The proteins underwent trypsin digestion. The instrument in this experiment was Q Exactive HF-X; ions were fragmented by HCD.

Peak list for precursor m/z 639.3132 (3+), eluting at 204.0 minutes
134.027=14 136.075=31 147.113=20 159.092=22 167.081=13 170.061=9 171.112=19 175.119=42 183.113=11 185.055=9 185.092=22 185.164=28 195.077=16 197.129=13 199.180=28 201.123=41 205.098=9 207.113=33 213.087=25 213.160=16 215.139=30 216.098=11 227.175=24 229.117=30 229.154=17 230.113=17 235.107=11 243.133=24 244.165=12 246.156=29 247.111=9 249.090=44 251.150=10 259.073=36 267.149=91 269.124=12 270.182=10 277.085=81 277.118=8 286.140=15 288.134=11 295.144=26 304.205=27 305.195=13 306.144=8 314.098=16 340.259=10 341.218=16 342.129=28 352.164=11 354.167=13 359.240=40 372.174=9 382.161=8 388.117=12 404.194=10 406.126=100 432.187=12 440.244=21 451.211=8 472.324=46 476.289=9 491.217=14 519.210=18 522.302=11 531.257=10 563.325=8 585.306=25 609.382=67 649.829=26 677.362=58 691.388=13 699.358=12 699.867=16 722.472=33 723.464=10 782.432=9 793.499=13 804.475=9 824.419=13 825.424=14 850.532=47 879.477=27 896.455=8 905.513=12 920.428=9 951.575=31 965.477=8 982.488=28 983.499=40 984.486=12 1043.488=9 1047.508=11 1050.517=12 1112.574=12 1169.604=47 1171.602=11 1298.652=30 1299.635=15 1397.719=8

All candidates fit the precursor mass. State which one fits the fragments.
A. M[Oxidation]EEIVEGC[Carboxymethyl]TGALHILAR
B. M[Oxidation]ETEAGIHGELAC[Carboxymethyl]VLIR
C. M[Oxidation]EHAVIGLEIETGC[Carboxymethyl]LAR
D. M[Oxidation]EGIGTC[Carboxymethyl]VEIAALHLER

Choose A, M[Oxidation]EEIVEGC[Carboxymethyl]TGALHILAR.

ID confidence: very high, 99%
Peak annotations:
mz,ion
175.119,y1
213.087,b2-CH4SO
230.113,internal TGA
246.156,y2
249.090,a2
259.073,b2-H2O
277.085,b2
286.140,internal VEG
305.195,y5++
342.129,b3-CH4SO
354.167,internal EEI-H2O
359.240,y3
372.174,internal EEI
388.117,b3-H2O
406.126,b3
472.324,y4
476.289,y9++
491.217,a4
519.210,b4
585.306,y11++
609.382,y5
649.829,y12++
699.358,y13++
722.472,y6
793.499,y7
850.532,y8
951.575,y9
1112.574,y10
1169.604,y11
1298.652,y12
1397.719,y13
Likely interfering peptide: WGQTLQFQLR (2+, m/z 638.85): y4 563.325, y5 691.388, y6 804.475, y7 905.513